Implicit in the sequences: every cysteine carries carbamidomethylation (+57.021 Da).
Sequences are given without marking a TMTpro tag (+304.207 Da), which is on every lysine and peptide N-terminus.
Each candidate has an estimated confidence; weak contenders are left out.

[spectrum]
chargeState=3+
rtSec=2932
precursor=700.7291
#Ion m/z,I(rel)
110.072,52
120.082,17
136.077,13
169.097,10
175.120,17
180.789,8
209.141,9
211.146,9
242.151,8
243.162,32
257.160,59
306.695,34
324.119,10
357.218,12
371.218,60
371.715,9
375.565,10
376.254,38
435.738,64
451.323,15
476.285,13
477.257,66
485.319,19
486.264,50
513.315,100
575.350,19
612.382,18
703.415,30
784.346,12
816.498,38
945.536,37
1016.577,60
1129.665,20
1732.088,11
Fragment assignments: 110.072 -> imm. H | 175.120 -> y1 | 242.151 -> IQ internal | 257.160 -> b2^2 | 306.695 -> b3^2 | 371.218 -> b4^2 | 376.254 -> b1 | 435.738 -> b5^2 | 476.285 -> y4 | 477.257 -> b6-H2O^2 | 485.319 -> a2 | 486.264 -> b6^2 | 513.315 -> b2 | 575.350 -> y5 | 612.382 -> b3 | 703.415 -> y6 | 816.498 -> y7 | 945.536 -> y8 | 1016.577 -> y9 | 1129.665 -> y10
Sequence: AHVEETLAEIQVSLTR (prob. 99%)
Modifications: only the fixed ones
Monoisotopic mass: 2099.1547 Da
Error: +5.1 ppm
Share of listed intensity explained: 82%
Bonds covered: 13 of 15
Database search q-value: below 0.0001
Organism: Mus musculus
Residues whose order the peaks leave open: S13-T15

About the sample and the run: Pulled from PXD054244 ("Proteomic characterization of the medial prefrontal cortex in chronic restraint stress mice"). The sample was taken from Mus musculus. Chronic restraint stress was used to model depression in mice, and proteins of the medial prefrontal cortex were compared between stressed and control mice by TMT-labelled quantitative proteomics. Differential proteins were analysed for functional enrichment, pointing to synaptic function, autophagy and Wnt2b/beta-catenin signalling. Conditions of this sample: material: medial prefrontal cortex. Proteins were cut into peptides with trypsin. Spectra were acquired on Orbitrap Fusion Lumos.